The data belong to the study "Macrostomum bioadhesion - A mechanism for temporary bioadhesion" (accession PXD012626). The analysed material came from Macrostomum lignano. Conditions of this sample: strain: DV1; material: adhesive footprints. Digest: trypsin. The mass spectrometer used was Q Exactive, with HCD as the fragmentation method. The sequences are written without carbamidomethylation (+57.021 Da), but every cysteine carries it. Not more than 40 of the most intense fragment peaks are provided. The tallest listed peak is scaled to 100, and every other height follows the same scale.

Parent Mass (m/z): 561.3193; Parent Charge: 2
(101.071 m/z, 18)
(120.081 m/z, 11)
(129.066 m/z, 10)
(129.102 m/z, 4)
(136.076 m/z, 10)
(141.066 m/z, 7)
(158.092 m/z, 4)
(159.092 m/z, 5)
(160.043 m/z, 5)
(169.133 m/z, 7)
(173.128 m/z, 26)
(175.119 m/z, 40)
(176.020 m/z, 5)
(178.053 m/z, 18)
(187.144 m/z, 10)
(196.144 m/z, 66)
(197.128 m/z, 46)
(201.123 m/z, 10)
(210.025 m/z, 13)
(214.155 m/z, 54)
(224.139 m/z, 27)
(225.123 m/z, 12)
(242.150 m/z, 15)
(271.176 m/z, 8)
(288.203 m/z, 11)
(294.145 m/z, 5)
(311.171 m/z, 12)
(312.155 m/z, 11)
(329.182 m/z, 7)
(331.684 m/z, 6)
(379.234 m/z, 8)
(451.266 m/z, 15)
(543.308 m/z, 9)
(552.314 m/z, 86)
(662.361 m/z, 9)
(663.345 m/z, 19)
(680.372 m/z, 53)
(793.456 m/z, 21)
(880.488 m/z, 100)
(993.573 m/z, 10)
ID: QLSLQTYIR (confidence 99%)
Formula: C50H84N14O15
Theoretical neutral mass: 1120.6241 Da
Error: -0.0 ppm
Cleavages seen: 8 of 8
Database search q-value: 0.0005
Measured neutral mass: 1120.624 Da
Explained peaks: 101.071 a_1 | 136.076 immonium Y | 158.092 y_1-NH3 | 173.128 LS-CO internal | 175.119 y_1 | 201.123 LS internal | 214.155 a_2 | 224.139 b_2-H2O | 225.123 b_2-NH3 | 242.150 b_2 | 271.176 y_2-NH3 | 288.203 y_2 | 311.171 b_3-H2O | 312.155 b_3-NH3 | 329.182 b_3 | 331.684 y_5-H2O^2 | 451.266 y_3 | 552.314 y_4 | 662.361 y_5-H2O | 663.345 y_5-NH3 | 680.372 y_5 | 793.456 y_6 | 880.488 y_7 | 993.573 y_8